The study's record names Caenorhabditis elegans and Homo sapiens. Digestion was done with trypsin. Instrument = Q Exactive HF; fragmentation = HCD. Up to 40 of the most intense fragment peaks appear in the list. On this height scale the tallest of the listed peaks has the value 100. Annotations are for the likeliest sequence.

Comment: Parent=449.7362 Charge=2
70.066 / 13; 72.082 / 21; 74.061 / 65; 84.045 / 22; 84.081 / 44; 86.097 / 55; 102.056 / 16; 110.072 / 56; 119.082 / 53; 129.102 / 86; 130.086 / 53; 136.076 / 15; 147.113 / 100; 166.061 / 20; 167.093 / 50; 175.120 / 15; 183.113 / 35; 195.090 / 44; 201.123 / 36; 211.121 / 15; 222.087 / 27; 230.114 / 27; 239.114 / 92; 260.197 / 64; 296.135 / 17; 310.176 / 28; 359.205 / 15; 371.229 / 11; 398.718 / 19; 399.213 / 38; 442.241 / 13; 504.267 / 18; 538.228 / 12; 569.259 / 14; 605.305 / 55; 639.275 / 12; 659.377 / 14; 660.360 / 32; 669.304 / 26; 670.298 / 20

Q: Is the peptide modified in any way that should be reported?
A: Yes, record deamidation on N5.

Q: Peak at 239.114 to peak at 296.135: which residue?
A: The gap is 57.021, which matches glycine (G), residue mass 57.021.

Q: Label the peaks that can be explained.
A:
147.113  y1
260.197  y2
504.267  y4
660.360  y6
399.213  y7 2+
239.114  b2
296.135  b3
639.275  b6
129.102  y1-H2O
130.086  y1-NH3
371.229  y3-H2O
74.061  a1
211.121  a2
72.082  imm. V
84.045  imm. E-H2O
84.081  imm. K-NH3
86.097  imm. L/I
102.056  imm. E
110.072  imm. H

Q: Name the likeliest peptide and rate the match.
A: THGVN[Deamidated]ELK - secure, 98%

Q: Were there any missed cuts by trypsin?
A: Count: 0.